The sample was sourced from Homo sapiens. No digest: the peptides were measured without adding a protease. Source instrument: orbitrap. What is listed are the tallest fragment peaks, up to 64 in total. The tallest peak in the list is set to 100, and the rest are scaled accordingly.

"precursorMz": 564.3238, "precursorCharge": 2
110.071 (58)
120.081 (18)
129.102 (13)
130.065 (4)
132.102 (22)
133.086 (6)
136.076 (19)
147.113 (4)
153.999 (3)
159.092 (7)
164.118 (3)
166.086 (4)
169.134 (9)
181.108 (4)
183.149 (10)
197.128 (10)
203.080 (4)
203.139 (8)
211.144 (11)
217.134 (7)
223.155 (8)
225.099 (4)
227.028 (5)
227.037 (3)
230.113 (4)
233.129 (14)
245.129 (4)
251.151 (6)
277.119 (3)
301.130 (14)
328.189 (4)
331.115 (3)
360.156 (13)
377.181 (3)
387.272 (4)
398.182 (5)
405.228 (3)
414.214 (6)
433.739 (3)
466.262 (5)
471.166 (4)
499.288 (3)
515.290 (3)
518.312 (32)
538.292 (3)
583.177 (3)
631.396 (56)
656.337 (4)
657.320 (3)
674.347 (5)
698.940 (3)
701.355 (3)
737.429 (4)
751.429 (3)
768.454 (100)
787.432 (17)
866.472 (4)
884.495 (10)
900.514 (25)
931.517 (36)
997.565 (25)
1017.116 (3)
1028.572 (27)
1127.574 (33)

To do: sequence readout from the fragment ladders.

Charge 2+ and m/z 564.3238 put the neutral mass of the precursor at 1126.633 Da.

With water plus a proton (19.018) as the starting point, the y ladder from the C-terminus reads:
y1 132.102: +113.084 = L/I
y3 387.272: +255.170 = a mass that would fit R + V
y4 518.312: +131.040 = M
y5 631.396: +113.084 = L/I
y6 768.454: +137.058 = H
y7 931.517: +163.063 = Y
y8 1028.572: +97.055 = P
Subtract the last y ion from the whole peptide (MH+): 99.07 = V

So far the sequence reads VPYHLM[255.170 Da]L, with masses in place of the unread parts. I and L are not distinguished.

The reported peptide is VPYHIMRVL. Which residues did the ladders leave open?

The gap of 255.170 is RV, calculated 255.170.
Total: 1126.632 Da calculated, 1126.633 Da from the precursor.

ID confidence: very strong
Peak identities:
132.102 → y1 +L
387.272 → y3 +RV
518.312 → y4 +M
631.396 → y5 +I
768.454 → y6 +H
931.517 → y7 +Y
466.262 → y7++
1028.572 → y8 +P
197.128 → b2 +VP
751.429 → y6-NH3
169.134 → a2
223.155 → internal HI-CO
251.151 → internal HI
301.130 → internal YH
398.182 → internal PYH
414.214 → internal YHI
538.292 → internal HIMR
110.071 → imm H
136.076 → imm Y